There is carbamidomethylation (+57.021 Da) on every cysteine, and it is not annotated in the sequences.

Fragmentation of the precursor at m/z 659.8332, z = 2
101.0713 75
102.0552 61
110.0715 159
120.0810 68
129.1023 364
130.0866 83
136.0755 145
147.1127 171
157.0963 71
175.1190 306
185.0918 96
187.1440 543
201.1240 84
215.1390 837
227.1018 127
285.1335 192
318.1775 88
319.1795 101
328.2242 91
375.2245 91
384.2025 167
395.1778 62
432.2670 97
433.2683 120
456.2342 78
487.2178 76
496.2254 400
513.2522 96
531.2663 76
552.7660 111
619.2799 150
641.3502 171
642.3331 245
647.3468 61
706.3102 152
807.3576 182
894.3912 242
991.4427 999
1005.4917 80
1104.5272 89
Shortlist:
#1 TLLPSTSGTGNDR (99%)
PTMs: none | Chemical formula: C53H91N17O22 | Monoisotopic mass: 1317.6525 Da | Backbone bonds with an ion: 7 of 12 | From protein: Transmembrane 7 superfamily member 3 (Tm7sf3, Q9CRG1) | Measured neutral mass: 1317.652 Da
Fragment matches: int PS-CO at 157.10, y(1) at 175.12, int PS at 185.09, a(2) at 187.14, b(2) at 215.14, b(3) at 328.22, y(8)-H2O²⁺ at 395.18, y(10)-H2O²⁺ at 487.22, y(10)²⁺ at 496.23, y(11)²⁺ at 552.77, y(6) at 619.28, y(7) at 706.31, y(8) at 807.36, y(9) at 894.39, y(10) at 991.44, y(11) at 1104.53

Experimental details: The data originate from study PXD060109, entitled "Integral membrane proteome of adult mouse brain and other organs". The analysed material came from Mus musculus. The sample: genotype: wild type; material: lung; extract: integral membrane fraction (carbonate-extracted); time: adult. Enzymatic digestion was performed using trypsin.